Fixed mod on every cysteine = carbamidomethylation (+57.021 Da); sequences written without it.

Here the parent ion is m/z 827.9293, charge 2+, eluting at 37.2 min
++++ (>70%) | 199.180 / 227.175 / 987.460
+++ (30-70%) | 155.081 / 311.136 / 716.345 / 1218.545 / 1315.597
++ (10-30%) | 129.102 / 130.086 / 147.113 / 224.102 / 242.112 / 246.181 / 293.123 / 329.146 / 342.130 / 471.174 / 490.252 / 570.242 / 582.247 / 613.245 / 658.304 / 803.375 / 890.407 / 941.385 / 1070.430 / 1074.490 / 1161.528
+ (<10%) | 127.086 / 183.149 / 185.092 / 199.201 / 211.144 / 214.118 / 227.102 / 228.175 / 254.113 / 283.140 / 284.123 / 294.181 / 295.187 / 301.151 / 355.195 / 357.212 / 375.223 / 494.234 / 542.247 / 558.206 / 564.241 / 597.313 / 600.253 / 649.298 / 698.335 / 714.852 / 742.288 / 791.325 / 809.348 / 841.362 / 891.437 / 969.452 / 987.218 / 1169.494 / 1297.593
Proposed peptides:
  LLLPGSSPSSPEDEVK, probability 99%
Modifications: none
Formula: C72H119N17O27
Calculated mass: 1653.8461 Da
Matched intensity: 82%
Bonds covered: 13 of 15
Neutral mass: 1653.844 Da
Assigned peaks:
- int PG-CO, 127.09
- y1-H2O, 129.10
- y1-NH3, 130.09
- y1, 147.11
- int PG, 155.08
- int LP-CO, 183.15
- int SP, 185.09
- a2, 199.18
- int LP, 211.14
- int PGS-H2O, 224.10
- int PE, 227.10
- b2, 227.18
- int PGS, 242.11
- y2, 246.18
- int PGSS, 329.15
- int PED, 342.13
- int LPGS, 355.20
- y3-H2O, 357.21
- y3, 375.22
- int PEDE, 471.17
- y4, 490.25
- y9^2, 494.23
- int PEDEV, 570.24
- int PSSPED, 613.25
- y13-H2O^2, 649.30
- y13^2, 658.30
- y6-H2O, 698.34
- y14^2, 714.85
- y6, 716.35
- y7, 803.38
- y8, 890.41
- y9-H2O, 969.45
- y9, 987.46
- y10, 1074.49
- y11, 1161.53
- y12, 1218.55
- y13-H2O, 1297.59
- y13, 1315.60

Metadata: Experimental condition: run type: standard. Ion dissociation was performed by HCD. Sample: chemically synthesised peptides.